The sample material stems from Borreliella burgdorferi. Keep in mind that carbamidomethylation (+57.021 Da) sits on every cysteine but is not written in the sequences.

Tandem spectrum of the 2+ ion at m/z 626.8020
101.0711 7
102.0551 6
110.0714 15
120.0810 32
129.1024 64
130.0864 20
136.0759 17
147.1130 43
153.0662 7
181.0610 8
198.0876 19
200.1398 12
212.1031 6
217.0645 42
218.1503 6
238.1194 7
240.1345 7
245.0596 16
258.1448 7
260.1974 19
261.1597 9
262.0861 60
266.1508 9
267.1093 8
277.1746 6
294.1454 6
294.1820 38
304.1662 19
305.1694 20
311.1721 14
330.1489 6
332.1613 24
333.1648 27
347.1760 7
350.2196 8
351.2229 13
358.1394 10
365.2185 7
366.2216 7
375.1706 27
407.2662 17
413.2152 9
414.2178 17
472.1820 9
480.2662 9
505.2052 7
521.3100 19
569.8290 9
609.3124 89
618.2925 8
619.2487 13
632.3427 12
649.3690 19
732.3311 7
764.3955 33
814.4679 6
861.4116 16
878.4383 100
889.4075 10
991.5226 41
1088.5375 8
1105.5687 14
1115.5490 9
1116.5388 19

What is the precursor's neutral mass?
1251.589 Da, where the mass equals 2 times (m/z − 1.00728).

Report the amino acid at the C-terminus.
Lysine (K)

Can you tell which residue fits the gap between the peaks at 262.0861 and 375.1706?
For a gap of 113.0845, the match is leucine or isoleucine (L/I), with residue mass 113.0841.

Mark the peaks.
Imm-Q 101.0711
Imm-F 120.0810
y1-18 129.1024
y1-17 130.0864
y1 147.1130
b2-64 198.0876
b2-17 245.0596
y2 260.1974
int. FL 261.1597
b2 262.0861
b3-64 311.1721
a3 347.1760
int. NDQ 358.1394
b3 375.1706
y3 407.2662
b4-17 472.1820
int. DQNF 505.2052
y4 521.3100
precursor-17^2+ 618.2925
y5-17 632.3427
y5 649.3690
y6 764.3955
y7-17 861.4116
y7 878.4383
y8 991.5226
y9-17 1088.5375
y9 1105.5687

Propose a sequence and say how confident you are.
M[Oxidation]NINDQNFLK
P(correct): 0.99

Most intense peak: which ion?
The peak at m/z 878.4383 belongs to y7, i.e. the last 7 residues (NDQNFLK), charge 1+.

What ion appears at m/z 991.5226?
m/z: 991.5226 | Ion: y8 | Description: the last 8 residues (INDQNFLK), charge 1+